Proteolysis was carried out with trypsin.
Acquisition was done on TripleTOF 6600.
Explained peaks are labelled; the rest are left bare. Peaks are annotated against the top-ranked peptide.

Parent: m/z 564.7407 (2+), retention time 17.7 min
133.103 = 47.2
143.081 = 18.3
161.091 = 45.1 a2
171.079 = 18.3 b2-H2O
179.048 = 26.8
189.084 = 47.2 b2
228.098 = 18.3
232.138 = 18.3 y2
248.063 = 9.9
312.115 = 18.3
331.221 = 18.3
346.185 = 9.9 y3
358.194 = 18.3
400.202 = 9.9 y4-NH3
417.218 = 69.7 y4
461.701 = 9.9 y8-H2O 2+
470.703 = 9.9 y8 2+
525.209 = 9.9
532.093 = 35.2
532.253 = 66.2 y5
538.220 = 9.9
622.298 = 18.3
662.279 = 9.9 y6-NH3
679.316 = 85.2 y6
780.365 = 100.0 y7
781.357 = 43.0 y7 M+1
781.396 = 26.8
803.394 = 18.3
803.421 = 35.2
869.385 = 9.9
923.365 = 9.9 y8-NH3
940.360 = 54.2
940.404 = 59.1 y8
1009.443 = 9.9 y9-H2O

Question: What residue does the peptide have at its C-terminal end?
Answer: R, that is, arginine.

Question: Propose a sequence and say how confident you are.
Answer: TSC(cam)TFDANGR
Match confidence: 0.99
Close rivals: n/a

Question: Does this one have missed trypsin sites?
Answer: The peptide contains none.